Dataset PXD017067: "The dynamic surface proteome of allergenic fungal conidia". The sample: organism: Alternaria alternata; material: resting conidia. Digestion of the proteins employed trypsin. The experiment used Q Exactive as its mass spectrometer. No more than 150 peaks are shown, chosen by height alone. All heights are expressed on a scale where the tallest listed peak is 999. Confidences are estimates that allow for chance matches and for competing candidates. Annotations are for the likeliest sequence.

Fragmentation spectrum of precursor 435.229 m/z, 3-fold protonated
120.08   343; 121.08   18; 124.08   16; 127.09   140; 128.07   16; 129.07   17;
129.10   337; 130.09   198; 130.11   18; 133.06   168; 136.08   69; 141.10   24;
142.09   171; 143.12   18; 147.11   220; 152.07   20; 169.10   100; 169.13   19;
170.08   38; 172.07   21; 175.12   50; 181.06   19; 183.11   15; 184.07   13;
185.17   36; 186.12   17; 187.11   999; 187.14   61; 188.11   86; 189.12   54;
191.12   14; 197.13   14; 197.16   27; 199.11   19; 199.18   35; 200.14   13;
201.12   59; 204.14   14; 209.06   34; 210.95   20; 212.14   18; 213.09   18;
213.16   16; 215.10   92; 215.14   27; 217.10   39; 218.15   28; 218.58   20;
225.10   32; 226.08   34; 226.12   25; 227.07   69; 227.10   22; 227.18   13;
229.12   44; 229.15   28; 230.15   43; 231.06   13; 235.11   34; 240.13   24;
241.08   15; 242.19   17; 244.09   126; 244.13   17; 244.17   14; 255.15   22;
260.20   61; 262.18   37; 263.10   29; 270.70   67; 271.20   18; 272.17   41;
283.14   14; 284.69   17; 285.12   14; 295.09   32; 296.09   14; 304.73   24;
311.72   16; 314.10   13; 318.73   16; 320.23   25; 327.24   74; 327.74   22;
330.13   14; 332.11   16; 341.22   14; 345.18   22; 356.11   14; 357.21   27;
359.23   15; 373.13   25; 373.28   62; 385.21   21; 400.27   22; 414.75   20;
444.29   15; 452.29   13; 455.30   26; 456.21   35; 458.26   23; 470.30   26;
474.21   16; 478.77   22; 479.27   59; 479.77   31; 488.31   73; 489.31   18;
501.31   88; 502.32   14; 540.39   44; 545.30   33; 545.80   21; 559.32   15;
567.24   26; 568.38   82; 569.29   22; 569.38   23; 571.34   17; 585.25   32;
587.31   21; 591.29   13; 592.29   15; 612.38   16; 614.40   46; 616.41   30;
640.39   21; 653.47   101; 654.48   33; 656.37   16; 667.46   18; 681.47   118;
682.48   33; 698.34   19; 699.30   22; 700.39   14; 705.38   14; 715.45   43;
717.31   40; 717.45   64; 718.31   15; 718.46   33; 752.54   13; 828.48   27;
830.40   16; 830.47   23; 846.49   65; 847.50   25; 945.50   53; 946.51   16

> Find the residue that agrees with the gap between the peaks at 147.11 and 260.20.
The step is 113.09; leucine or isoleucine (L/I) has residue mass 113.08 and matches it.

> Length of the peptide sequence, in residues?
A total of 11 residues.

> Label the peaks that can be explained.
- y1+ +K, 147.11
- y2+ +L, 260.20
- y3+ +L, 373.28
- y3++, 187.14
- y4+ +D, 488.31
- y5+ +K, 616.41
- y6+ +T, 717.45
- y6++, 359.23
- y7+ +E, 846.49
- y9++ +DQ, 545.30
- b2+ +DV, 215.10
- b3+ +D, 330.13
- y1-H2O+, 129.10
- y1-NH3+, 130.09
- y2-H2O+, 242.19
- y4-H2O+, 470.30
- y7-H2O+, 828.48
- y7-H2O++, 414.75
- y8-H2O++, 478.77
- y8-NH3++, 479.27
- a2+, 187.11
- internal-TKD, 345.18
- internal-KDL, 357.21
- internal-DQE, 373.13
- internal-TKDL, 458.26
- y1-H2O+ 13C, 130.11
- a2+ 13C, 188.11
- y8-NH3++ 13C, 479.77
- y4+ 13C, 489.31
- y9++ 13C, 545.80
- y6+ 13C, 718.46
- y7+ 13C, 847.50

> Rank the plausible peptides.
DVDQETKDLLK (prob. 0.99)

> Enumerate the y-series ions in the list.
y1, y2, y3, y4, y5, y6, y7 and y9.

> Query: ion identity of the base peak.
m/z 187.11 is labelled a2+, which refers to the first 2 residues (DV), charge 1+, minus CO.